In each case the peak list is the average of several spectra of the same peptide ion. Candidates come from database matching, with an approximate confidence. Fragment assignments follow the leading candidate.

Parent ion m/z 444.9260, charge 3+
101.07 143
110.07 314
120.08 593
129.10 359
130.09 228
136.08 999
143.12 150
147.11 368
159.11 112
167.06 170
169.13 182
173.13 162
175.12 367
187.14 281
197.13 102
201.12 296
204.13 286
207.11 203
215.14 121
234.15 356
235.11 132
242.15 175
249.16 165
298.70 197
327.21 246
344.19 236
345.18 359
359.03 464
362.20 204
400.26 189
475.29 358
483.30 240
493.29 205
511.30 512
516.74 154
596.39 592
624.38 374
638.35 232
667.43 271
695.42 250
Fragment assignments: imm Q (101.07), y1-18 (129.10), y1-17 (130.09), imm Y (136.08), a2 (143.12), y1 (147.11), int. SL-28 (173.13), int. SL (201.12), int. AY-28 (207.11), y2 (234.15), int. AY (235.11), int. LQ (242.15), b3 (327.21), y3-18 (344.19), y3-17 (345.18), y3 (362.20), y4 (475.29), a5 (483.30), b5-18 (493.29), b5 (511.30), a6 (596.39), b6 (624.38), y5 (638.35), a7 (667.43), b7 (695.42)
Best match: GLRPSLAYLQSK
Conf.: firm
Mods: none
Intensity explained: 67%
Bonds covered: 8 of 11
From protein: Outer membrane porin C (ompC, P06996)
Residues: 291-302
Order not fixed by the main ion series: G1-R3, P4-S5

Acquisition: Taxon: Escherichia coli. Dissociation method: HCD.